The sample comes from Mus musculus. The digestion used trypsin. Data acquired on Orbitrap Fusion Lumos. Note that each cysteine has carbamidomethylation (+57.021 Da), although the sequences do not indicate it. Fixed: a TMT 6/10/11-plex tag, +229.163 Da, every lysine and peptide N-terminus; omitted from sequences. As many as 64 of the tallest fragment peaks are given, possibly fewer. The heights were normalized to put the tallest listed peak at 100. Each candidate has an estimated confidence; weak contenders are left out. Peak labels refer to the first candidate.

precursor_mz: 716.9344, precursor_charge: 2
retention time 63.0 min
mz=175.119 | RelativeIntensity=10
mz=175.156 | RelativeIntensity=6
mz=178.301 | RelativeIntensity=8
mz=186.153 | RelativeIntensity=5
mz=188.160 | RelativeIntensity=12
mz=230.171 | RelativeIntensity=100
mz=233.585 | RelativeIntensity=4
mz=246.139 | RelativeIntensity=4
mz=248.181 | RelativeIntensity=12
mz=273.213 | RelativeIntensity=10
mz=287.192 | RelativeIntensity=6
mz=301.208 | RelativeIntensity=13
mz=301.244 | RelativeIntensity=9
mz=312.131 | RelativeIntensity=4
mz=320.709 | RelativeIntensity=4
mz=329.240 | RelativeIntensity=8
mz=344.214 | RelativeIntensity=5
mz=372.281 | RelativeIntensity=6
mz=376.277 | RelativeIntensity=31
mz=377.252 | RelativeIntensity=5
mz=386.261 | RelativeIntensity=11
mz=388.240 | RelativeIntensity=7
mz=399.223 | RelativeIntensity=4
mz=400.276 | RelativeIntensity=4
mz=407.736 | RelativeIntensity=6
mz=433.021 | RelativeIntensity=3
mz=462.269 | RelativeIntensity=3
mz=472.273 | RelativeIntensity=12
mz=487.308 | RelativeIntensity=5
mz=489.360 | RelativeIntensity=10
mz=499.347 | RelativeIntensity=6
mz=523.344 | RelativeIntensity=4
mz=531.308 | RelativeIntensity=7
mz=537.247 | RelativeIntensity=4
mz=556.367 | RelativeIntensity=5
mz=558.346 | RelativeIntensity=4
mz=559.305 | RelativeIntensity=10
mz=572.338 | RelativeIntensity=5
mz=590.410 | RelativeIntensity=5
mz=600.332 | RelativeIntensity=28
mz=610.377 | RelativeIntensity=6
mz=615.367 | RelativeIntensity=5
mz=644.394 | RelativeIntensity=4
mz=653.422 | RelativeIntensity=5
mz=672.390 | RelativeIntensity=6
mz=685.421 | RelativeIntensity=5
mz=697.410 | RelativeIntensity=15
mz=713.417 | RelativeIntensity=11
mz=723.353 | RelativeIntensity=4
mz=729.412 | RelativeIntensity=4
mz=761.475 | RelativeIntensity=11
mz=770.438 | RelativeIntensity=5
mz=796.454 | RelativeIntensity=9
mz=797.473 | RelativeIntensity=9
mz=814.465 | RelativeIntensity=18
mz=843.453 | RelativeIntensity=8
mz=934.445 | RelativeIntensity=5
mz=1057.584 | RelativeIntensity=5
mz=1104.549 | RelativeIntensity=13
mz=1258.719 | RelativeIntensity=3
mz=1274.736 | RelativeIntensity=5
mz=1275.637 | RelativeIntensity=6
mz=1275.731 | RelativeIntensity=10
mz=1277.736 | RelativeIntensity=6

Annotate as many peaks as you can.
whole tag (230.17) | a(1) (273.21) | b(1) (301.21) | y(1) (376.28) | b(2) (388.24) | y(2) (489.36) | a(4) (531.31) | b(4) (559.31) | y(3) (590.41) | a(5) (644.39) | b(5) (672.39) | b(6) (729.41) | y(5) (761.48) | b(7) (843.45) | b(9) (1057.58)

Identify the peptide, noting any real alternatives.
ASGNLGNTLK (0.99)
Apparently also in the isolation window: NQQITHANNTVSSFK [z=3] - b(2) (472.27) | y(2) (523.34) | b(3) (600.33) | y(3) (610.38) | y(4) (697.41) | b(4) (713.42) | b(5) (814.47)